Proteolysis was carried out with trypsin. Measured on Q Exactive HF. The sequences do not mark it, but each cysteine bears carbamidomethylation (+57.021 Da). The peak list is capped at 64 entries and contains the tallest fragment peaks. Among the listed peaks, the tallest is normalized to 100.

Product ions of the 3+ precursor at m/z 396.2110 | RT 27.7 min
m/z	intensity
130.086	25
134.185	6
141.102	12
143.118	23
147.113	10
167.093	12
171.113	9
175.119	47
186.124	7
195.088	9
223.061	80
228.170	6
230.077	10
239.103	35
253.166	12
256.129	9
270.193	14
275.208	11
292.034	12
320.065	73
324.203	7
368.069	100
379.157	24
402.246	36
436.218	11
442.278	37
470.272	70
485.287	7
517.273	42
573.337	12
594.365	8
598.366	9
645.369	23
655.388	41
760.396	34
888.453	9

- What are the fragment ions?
  175.119 [y1], 517.273 [y5], 402.246 [y4], 760.396 [y7], 645.369 [y6], 270.193 [y2-H2O], 436.218 [y8-NH3(2+)], 230.077 [int(DGG)], 888.453 [y8]

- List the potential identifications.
  AGGLQDKDGGLR (99%)

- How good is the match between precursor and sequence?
  That is an error of +0.8 ppm, since the calculated m/z is 396.2107.

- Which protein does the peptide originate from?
  NAD(P)-binding domain-containing protein (KK1_033582, A0A151RQS3), residues 246 to 257.